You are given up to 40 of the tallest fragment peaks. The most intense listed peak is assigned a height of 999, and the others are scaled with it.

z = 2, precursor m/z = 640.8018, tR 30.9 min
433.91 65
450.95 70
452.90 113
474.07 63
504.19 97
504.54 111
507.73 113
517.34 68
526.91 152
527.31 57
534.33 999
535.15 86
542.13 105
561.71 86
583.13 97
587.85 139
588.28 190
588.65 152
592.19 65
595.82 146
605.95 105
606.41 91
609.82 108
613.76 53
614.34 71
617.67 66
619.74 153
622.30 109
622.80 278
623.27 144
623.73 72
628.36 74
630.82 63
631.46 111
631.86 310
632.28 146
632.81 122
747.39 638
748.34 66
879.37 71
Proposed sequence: C[Carbamidomethyl]LKDDDPYVR (99%)
Theoretical neutral mass: 1279.5867 Da
Error: +1.8 ppm
Explained intensity: 40%
Cleavages seen: 2 of 9
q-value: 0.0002
Neutral mass: 1279.589 Da
What each peak is: 504.19: y8++ or b8++ | 534.33: y4 | 535.15: y4 iso1 | 614.34: b5-H2O | 631.86: prec-H2O++ | 747.39: b6 | 748.34: b6 iso1 | 879.37: y7

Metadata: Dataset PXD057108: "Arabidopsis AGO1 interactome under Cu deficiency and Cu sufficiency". Sample: Arabidopsis thaliana. The study searches for proteins interacting with ARGONAUTE 1 (AGO1) in Arabidopsis seedlings grown under copper deficiency or copper sufficiency. Twin-Strep-tagged AGO1 complexes from independent transgenic lines were affinity purified and identified by tandem MS, with a TST-GFP line as a control for nonspecific binding. Protease: trypsin. Measured on Orbitrap Fusion (CID). MS2 resolution: low (0.5 m/z tolerance).